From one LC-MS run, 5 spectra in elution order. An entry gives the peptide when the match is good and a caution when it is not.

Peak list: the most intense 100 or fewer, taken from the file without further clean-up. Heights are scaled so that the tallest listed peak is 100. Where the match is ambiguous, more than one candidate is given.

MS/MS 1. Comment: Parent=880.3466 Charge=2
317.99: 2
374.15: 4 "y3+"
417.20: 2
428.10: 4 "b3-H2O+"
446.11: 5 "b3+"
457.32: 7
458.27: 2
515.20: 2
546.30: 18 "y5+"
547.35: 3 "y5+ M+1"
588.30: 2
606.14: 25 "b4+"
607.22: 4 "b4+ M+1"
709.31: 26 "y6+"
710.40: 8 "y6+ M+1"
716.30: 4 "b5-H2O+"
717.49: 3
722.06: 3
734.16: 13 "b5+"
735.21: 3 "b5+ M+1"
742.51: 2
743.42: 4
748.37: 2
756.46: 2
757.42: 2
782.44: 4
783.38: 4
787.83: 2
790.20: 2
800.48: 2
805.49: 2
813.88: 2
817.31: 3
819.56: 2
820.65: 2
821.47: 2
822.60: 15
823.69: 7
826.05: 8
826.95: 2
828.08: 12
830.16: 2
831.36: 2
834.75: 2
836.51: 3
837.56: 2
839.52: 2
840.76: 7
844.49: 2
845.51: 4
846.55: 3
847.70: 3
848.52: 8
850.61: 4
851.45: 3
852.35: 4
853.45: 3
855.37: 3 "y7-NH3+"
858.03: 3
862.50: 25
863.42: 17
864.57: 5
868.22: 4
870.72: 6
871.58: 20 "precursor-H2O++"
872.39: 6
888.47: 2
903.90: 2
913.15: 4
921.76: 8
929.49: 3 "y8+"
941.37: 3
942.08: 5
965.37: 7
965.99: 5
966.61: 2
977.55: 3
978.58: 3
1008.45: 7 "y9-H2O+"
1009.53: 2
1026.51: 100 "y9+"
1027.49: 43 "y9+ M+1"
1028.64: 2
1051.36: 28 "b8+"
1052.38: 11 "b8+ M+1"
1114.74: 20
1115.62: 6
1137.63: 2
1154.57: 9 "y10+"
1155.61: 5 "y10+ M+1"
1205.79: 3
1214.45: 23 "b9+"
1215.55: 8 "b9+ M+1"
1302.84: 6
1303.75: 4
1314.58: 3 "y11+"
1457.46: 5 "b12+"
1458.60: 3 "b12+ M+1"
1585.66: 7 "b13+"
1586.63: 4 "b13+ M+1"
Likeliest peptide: [Formyl]-C[Carbamidomethyl]EQC[Carbamidomethyl]QPGYYGDAQR, 90%
Modified residues: formylation on the N-terminus, carbamidomethylation on C1 and carbamidomethylation on C4 | Calculated mass: 1758.6726 Da | Precursor mass error: +3.4 ppm | Source protein: Basement membrane-specific heparan sulfate proteoglycan core protein (HSPG2, P98160) | Taxon: Homo sapiens | Precursor neutral mass: 1758.679 Da | Residues whose order the peaks leave open: C1-Q3, G7-Y8, G10-D11

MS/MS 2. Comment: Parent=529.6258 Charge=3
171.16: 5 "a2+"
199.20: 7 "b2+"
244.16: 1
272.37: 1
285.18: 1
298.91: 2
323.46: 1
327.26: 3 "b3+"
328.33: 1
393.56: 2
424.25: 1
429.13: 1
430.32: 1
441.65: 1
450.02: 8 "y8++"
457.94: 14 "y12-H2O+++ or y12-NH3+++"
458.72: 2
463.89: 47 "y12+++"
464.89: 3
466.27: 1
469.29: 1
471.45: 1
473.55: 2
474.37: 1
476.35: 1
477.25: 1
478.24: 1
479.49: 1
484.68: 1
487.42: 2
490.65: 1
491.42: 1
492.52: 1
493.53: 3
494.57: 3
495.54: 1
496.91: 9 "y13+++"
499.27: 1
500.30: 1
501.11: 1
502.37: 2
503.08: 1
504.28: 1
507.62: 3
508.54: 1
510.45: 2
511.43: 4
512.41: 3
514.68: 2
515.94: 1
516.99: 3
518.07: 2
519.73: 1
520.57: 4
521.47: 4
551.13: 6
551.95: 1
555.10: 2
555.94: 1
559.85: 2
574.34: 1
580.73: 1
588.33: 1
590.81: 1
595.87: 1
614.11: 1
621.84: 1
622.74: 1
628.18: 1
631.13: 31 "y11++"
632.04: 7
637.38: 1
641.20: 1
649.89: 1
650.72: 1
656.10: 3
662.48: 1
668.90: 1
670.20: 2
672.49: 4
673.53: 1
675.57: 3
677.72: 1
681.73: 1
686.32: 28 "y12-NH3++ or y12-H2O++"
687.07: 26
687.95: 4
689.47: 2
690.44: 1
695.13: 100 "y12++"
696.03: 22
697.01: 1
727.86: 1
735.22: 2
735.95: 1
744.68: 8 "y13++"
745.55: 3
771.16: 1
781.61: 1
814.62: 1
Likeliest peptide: VVQC[Carbamidomethyl]SDLGLK[Carbamidomethyl]SVPK, 45% / VVQC[Carbamidomethyl]SD[Carbamidomethyl]LGLKSVPK, 20%
Precursor neutral mass: 1585.856 Da

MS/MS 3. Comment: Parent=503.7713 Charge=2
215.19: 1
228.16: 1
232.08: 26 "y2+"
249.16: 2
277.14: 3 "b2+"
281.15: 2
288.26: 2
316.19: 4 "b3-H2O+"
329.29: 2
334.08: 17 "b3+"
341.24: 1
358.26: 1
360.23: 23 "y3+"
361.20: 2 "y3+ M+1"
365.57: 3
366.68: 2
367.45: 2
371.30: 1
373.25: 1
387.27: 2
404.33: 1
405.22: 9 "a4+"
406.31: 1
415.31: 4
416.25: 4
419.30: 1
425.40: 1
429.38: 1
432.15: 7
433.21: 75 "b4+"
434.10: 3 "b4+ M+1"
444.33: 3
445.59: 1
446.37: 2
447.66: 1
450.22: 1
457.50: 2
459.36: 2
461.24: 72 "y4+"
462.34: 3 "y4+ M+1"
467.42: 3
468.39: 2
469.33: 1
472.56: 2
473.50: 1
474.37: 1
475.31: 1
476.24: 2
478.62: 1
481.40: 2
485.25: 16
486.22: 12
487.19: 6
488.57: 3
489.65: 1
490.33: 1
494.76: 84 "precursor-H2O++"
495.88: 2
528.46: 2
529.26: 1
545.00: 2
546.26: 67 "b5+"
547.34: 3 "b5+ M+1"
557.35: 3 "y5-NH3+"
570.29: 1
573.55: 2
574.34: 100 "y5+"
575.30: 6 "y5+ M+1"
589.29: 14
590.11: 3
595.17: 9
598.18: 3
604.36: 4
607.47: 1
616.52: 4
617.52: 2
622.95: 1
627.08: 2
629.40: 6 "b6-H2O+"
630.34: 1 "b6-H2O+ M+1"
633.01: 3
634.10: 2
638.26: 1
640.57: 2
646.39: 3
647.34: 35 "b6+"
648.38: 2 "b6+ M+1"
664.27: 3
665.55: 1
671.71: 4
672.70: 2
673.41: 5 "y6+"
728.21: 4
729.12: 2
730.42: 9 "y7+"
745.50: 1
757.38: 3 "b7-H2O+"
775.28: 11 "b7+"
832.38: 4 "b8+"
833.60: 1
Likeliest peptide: [Formyl]-FTGVITQGR, 90%
Modified residues: formylation on the N-terminus | Calculated mass: 1005.5243 Da | Precursor mass error: +3.7 ppm | Precursor neutral mass: 1005.528 Da | Residues whose order the peaks leave open: F1-T2

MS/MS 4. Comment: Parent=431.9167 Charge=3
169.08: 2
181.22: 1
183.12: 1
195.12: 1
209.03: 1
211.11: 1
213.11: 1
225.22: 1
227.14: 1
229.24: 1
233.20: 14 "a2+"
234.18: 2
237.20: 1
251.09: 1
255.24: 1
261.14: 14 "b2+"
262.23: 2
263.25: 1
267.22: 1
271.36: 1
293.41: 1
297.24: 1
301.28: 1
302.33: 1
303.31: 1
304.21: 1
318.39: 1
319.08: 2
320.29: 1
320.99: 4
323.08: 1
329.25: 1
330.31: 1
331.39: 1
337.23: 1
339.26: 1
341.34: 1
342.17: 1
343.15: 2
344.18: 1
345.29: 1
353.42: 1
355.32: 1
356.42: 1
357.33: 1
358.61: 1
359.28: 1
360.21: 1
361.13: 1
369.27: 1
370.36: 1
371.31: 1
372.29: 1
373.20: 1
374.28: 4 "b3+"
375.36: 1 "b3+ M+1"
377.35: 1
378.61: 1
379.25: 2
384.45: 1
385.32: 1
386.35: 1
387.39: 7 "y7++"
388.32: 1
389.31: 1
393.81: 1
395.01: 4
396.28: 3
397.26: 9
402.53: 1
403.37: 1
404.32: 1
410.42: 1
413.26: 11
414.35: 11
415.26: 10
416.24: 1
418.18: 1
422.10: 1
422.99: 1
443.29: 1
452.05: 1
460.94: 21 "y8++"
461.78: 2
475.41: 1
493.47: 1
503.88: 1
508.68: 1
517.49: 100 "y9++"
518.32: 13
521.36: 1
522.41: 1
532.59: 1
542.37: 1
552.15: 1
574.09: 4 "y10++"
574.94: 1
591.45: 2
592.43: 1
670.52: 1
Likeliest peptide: FLLFGLQN[Deamidated]GKR, 95%
Modified residues: deamidation on N8 | Calculated mass: 1292.7241 Da | Precursor mass error: +3.2 ppm | Source protein: Tenascin-X (TNXB, P22105) | Taxon: Homo sapiens | Precursor neutral mass: 1292.728 Da | Residues whose order the peaks leave open: G5-R11

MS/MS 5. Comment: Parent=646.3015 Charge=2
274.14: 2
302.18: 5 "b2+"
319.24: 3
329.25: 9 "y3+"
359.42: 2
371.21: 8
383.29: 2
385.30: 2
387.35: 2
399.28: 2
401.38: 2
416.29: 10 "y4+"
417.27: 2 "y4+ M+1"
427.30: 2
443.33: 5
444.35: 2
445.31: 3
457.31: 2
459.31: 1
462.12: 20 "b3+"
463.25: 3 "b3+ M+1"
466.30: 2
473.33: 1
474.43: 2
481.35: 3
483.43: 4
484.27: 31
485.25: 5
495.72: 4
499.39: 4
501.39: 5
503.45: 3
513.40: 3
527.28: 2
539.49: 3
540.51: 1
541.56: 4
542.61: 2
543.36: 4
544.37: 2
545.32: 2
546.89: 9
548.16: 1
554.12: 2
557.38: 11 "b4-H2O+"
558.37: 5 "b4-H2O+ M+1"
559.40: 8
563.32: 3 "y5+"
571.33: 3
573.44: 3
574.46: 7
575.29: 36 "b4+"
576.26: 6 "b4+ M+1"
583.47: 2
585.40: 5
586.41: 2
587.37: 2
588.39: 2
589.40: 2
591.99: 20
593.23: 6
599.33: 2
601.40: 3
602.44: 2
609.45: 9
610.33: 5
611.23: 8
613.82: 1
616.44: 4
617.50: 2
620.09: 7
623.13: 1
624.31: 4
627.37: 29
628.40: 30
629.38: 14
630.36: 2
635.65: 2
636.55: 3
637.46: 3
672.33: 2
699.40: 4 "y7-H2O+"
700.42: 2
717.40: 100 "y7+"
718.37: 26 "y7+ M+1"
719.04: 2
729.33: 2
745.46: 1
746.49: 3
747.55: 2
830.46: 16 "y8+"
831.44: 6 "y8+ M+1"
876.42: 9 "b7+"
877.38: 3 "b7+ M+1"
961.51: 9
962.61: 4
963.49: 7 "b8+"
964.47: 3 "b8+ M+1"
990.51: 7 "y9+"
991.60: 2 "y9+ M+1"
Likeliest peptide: [Formyl]-C[Carbamidomethyl]LC[Carbamidomethyl]LPGFSGPR, 90%
Modified residues: formylation on the N-terminus, carbamidomethylation on C1 and carbamidomethylation on C3 | Calculated mass: 1290.5849 Da | Precursor mass error: +2.7 ppm | Source protein: Basement membrane-specific heparan sulfate proteoglycan core protein (HSPG2, P98160) | Taxon: Homo sapiens | Precursor neutral mass: 1290.588 Da | Residues whose order the peaks leave open: C1-L2, P5-G6, G9-R11

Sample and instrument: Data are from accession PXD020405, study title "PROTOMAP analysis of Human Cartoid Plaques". Organism(s): Homo sapiens. The sample: material: carotid atherosclerotic plaque tissue; clinical group: carotid atherosclerosis; method: SDS-PAGE in-gel tryptic digest, label-free LC-MS/MS; fraction: gel band 1. Protease: trypsin. For these spectra the fragmentation method was CID. Fragment tolerance: 0.5 m/z.